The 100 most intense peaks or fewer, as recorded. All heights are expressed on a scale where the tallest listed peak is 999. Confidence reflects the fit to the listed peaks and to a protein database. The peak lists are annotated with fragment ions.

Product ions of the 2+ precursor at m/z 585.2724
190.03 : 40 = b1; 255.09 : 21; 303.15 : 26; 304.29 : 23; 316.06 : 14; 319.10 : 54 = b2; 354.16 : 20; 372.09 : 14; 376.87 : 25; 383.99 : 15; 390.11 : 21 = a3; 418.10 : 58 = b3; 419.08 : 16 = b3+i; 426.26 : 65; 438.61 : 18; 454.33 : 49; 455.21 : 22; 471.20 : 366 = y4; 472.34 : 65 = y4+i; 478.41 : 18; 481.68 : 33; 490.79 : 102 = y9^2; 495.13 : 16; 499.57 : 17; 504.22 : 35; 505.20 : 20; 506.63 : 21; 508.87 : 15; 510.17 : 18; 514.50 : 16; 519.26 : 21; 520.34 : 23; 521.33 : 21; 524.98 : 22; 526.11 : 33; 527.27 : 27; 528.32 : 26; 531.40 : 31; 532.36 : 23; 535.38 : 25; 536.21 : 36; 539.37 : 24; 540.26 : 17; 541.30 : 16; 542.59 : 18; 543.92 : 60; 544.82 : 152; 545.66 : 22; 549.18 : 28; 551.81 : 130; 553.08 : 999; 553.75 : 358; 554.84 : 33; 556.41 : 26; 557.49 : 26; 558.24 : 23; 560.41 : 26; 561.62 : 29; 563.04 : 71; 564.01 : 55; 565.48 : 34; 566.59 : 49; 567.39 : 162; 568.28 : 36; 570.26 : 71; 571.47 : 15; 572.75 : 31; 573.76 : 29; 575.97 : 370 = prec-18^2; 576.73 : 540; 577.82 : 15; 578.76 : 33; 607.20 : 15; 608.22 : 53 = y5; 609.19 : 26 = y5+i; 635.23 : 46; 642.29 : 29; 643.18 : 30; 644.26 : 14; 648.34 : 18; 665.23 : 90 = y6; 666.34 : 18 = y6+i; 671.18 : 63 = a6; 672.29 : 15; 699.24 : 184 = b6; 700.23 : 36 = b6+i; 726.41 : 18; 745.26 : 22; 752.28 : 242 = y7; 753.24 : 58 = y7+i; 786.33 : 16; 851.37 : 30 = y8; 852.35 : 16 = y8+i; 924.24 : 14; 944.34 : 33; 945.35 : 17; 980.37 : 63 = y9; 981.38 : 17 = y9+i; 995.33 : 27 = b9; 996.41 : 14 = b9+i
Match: [Acetyl]-M[Oxidation]EVSGHPQAR - 99%
Modified residues: acetylation on the N-terminus and oxidation on M1 | Precursor mass error: +0.6 ppm | Explained intensity: 32% | Backbone bonds with an ion: 7 of 9 | Order not fixed by the main ion series: P7-A9

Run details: Conditions of this sample: run type: standard; material: synthetic tryptic peptide pool. MS2 spectra: CID, acquired on Orbitrap Fusion ETD. Fragment m/z values are accurate only to about 0.5. The peptides are synthetic standards.